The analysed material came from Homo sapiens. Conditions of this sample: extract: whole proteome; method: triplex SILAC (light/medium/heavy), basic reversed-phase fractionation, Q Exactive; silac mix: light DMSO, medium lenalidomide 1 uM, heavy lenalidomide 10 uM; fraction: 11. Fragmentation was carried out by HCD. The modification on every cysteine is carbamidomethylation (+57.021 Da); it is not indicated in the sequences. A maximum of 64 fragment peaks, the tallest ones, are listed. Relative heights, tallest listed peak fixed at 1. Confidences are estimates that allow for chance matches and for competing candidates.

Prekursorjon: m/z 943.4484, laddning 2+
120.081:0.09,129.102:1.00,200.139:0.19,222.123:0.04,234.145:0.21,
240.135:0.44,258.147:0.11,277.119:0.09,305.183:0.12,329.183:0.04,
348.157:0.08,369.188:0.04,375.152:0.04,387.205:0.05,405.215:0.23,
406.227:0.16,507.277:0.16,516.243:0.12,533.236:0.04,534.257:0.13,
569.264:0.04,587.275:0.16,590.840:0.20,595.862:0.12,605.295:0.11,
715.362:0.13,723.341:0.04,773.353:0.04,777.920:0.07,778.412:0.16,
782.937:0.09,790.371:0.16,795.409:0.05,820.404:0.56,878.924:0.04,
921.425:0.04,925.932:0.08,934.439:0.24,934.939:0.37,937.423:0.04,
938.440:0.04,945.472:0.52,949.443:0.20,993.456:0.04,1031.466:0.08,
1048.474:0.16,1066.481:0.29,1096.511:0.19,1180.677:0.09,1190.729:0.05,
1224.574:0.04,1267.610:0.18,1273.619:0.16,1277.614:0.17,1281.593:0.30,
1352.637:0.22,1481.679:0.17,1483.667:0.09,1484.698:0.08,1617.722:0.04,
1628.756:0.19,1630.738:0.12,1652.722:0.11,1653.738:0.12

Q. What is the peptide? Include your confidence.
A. EKFEAGQFEPSETTAKS
Chance of being right: 99%

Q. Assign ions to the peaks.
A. 120.081 Imm-F, 200.139 AK internal, 234.145 y2, 240.135 b2-H2O, 258.147 b2, 277.119 FE internal, 305.183 y3, 348.157 FEA internal, 387.205 b3-H2O, 405.215 b3, 406.227 y4, 507.277 y5, 516.243 b4-H2O, 534.257 b4, 587.275 b5-H2O, 605.295 b5, 723.341 y7, 773.353 b7-NH3, 790.371 b7, 820.404 y8, 878.924 y16++, 934.439 parent-H2O++, 934.939 parent-NH3++, 937.423 b8, 949.443 y9, 1048.474 b9-H2O, 1066.481 b9, 1096.511 y10, 1224.574 y11, 1281.593 y12, 1352.637 y13, 1481.679 y14, 1628.756 y15, 1652.722 b15, 1653.738 b15 isotope

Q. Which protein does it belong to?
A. Cytochrome c oxidase assembly factor 6 homolog (COA6, Q5JTJ3), residues 109 to 125.

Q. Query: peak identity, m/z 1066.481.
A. The peak at m/z 1066.481 is assigned to b9, which represents the first 9 residues (EKFEAGQFE), charge 1+.

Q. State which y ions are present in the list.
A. y2, y3, y4, y5, y7, y8, y9, y10, y11, y12, y13, y14, y15 and y16.

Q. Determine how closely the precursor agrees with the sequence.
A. Error +4.3 ppm vs. calculated m/z 943.4443.